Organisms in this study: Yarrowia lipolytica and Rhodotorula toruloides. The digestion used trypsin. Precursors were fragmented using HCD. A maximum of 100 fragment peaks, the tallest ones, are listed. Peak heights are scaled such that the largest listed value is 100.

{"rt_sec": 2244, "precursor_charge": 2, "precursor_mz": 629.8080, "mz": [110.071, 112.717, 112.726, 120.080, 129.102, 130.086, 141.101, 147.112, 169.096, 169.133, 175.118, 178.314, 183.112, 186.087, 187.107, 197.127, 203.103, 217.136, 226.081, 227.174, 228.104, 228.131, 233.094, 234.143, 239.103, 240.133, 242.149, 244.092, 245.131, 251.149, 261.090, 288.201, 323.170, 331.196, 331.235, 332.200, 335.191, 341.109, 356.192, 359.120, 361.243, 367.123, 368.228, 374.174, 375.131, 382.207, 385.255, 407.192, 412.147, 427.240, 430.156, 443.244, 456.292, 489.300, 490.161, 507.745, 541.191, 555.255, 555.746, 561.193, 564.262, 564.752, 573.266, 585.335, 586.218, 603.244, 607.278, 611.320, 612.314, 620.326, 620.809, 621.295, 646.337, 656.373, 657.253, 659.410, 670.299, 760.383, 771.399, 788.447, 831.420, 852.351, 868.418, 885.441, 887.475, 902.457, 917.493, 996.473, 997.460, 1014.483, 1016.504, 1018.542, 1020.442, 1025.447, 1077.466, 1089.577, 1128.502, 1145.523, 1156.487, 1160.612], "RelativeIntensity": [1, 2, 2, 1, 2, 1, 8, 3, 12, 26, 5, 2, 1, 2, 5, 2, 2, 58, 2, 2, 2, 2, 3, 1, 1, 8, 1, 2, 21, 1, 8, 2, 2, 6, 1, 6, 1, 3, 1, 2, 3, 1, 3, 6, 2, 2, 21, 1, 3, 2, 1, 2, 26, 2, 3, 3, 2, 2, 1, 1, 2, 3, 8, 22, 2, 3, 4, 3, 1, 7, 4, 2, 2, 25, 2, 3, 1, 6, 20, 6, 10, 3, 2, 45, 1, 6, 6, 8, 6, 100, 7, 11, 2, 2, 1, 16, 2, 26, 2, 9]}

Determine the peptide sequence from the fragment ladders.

The 2+ precursor ion, m/z 629.8080, has neutral mass 1257.601 Da.

Reading the y ions from the C-terminus, with water plus a proton (19.018) as the start:
y1 175.118: +156.100 = R
y2 288.201: +113.083 = L/I
y3 385.255: +97.054 = P
y4 456.292: +71.037 = A
y5 585.335: +129.043 = E
y6 656.373: +71.038 = A
y7 771.399: +115.026 = D
y8 885.441: +114.042 = N
y9 1014.483: +129.042 = E
y10 1145.523: +131.040 = M
Interval from the last y ion to the full peptide (MH+): 113.09 = L/I

b series from the N-terminal end, starting value H+ (1.007):
b2 245.131: +244.124 = perhaps F + P, or L/I + M (order unknown)
b3 374.174: +129.043 = E
b5 603.244: +229.070 = perhaps D + N (order unknown)

The matching peptide is IMENDAEAPIR; 1257.602 Da is its calculated mass. The steps do not tell L from I, so the letters chosen there are not shown by the ladders.

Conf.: high
Identified fragments:
mz,ion
141.101,int. AP-CO
169.096,int. AP
175.118,y_1
217.136,a_2
226.081,int. EN-H2O
233.094,int. ME-CO
244.092,int. EN
245.131,b_2
261.090,int. ME
288.201,y_2
341.109,int. END-H2O
359.120,int. END
368.228,y_3-NH3
374.174,b_3
375.131,int. MEN
385.255,y_3
430.156,int. ENDA
456.292,y_4
490.161,int. MEND
507.745,y_9(2+)
564.262,y_10-H2O(2+)
564.752,y_10-NH3(2+)
573.266,y_10(2+)
585.335,y_5
586.218,b_5-NH3
603.244,b_5
621.295,parent-NH3(2+)
656.373,y_6
657.253,b_6-NH3
771.399,y_7
868.418,y_8-NH3
885.441,y_8
996.473,y_9-H2O
997.460,y_9-NH3
1014.483,y_9
1128.502,y_10-NH3
1145.523,y_10